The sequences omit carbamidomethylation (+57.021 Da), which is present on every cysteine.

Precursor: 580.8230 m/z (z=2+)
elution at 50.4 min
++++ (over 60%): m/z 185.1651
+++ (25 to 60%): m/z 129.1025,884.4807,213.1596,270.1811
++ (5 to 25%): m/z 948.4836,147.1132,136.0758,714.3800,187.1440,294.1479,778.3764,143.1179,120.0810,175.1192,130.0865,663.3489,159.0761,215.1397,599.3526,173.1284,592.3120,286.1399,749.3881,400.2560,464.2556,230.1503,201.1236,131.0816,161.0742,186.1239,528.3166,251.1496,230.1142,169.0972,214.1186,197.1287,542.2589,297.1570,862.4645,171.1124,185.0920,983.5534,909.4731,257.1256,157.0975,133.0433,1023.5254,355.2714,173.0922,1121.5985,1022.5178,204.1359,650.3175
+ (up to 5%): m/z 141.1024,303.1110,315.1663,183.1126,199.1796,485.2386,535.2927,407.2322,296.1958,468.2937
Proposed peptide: IVGIDAGAGIM[+15.9949]K, very high
Modifications: oxidation on M11; Theoretical neutral mass: 1159.6271 Da; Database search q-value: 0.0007; Measured neutral mass: 1159.631 Da
Annotation: {"129.1025": "y1-H2O+", "130.0865": "y1-NH3+", "147.1132": "y1+", "185.1651": "a2+", "213.1596": "b2+", "230.1503": "y2-CH4SO+", "257.1256": "int AGAG", "270.1811": "b3+", "286.1399": "int GID", "294.1479": "y2+", "400.2560": "y4-CH4SO+", "407.2322": "y3+", "464.2556": "y4+", "528.3166": "y6-CH4SO+", "535.2927": "y5+", "592.3120": "y6+", "599.3526": "y7-CH4SO+", "663.3489": "y7+", "714.3800": "y8-CH4SO+", "778.3764": "y8+", "884.4807": "y10-CH4SO+", "948.4836": "y10+", "983.5534": "y11-CH4SO+"}

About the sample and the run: Conditions of this sample: organism: Clostridium kluyveri-dominated enrichment culture; material: cell pellet; medium: mineral medium. Protease used: trypsin. MS instrument: Q Exactive | fragmentation: HCD.